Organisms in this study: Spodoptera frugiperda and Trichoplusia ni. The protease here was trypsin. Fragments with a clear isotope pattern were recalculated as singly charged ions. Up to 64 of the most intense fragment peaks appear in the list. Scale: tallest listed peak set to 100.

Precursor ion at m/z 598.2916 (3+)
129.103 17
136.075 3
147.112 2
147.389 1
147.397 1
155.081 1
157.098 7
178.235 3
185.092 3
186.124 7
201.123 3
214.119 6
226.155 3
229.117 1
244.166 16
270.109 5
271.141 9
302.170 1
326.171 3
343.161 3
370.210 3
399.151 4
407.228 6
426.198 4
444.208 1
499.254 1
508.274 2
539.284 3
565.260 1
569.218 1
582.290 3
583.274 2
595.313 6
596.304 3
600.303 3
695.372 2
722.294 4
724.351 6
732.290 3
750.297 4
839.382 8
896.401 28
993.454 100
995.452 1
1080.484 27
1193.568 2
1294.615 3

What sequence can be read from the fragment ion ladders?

Precursor neutral mass is 1791.853 Da (m/z 598.2916, charge state 3+).

The y series is read from the C-terminus and starts from water plus a proton (19.018):
y1 147.112: +128.094 = K
y2 244.166: +97.054 = P
y3 407.228: +163.062 = Y
y4 508.274: +101.046 = T
y5 595.313: +87.039 = S
y6 724.351: +129.038 = E
y7 839.382: +115.031 = D
y8 896.401: +57.019 = G
y9 993.454: +97.053 = P
y10 1080.484: +87.030 = S
y11 1193.568: +113.084 = L/I
y12 1294.615: +101.047 = T
From the last y ion to the intact peptide (MH+): 498.25 = a gap that this step does not resolve

The b series is read from the N-terminus and starts from a proton (1.007):
b ion 157.098: +156.091 = tentatively R, or G + V, order unknown
b ion 271.141: +114.043 = N
b ion 370.210: +99.069 = V
b ion 499.254: +129.044 = E
b ion 600.303: +101.049 = T

That gives <gap 156.091>NVETLSPGDESTYPK; these steps do not settle the rest. L is written for L/I.

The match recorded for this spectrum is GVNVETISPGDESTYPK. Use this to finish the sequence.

GV weighs 156.090, for the gap of 156.091.
Its calculated mass is 1791.853 Da, and the precursor gives 1791.853.

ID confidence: firm
Ion assignments: {"a(2)": 129.103, "immonium Y": 136.075, "y(1)": 147.112, "int. PG": 155.081, "b(2)": 157.098, "int. SP": 185.092, "int. VN-CO": 186.124, "int. IS": 201.123, "int. VN": 214.119, "y(2)-H2O": 226.155, "int. VE": 229.117, "y(2)": 244.166, "int. PGD": 270.109, "b(3)": 271.141, "int. TIS": 302.170, "int. NVE": 343.161, "b(4)": 370.210, "int. PGDE": 399.151, "y(3)": 407.228, "int. NVET": 444.208, "b(5)": 499.254, "y(4)": 508.274, "b(6)-H2O": 582.290, "b(6)-NH3": 583.274, "y(5)": 595.313, "b(6)": 600.303, "b(7)-H2O": 695.372, "y(6)": 724.351, "y(7)": 839.382, "y(8)": 896.401, "y(9)": 993.454, "y(10)": 1080.484, "y(11)": 1193.568, "y(12)": 1294.615}